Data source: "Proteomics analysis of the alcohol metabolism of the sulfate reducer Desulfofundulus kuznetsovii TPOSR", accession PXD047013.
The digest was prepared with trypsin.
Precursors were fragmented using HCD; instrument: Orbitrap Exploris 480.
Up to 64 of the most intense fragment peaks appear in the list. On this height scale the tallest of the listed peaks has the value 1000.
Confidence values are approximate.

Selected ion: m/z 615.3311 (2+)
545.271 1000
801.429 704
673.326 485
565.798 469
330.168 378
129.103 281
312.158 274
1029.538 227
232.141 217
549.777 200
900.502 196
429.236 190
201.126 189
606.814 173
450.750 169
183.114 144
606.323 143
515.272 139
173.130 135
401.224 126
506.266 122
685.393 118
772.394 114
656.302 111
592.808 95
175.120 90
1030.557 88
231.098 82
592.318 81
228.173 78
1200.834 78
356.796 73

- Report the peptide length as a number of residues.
  11 residues in total.

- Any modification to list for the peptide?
  No, none.

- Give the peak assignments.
  175.120 [y1]; 232.141 [y2]; 545.271 [y5]; 673.326 [y6]; 801.429 [y7]; 900.502 [y8]; 450.750 [y8^2]; 1029.538 [y9]; 515.272 [y9^2]; 565.798 [y10^2]; 201.126 [b2]; 330.168 [b3]; 429.236 [b4]; 685.393 [b6]; 656.302 [y6-NH3]; 506.266 [y9-H2O^2]; 183.114 [b2-H2O]; 312.158 [b3-H2O]; 173.130 [a2]; 606.323 [precursor-H2O^2]; 606.814 [precursor-NH3^2]; 228.173 [VK internal]; 231.098 [TE internal]

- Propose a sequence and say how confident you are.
  VTEVKQPSEGR
Conf.: 99%

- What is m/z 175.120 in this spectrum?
  The signal at m/z 175.120 is annotated y1: the last residue (R), charge 1+.

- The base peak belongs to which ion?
  Ion: y5. m/z: 545.271. Corresponds to the last 5 residues (PSEGR), charge 1+.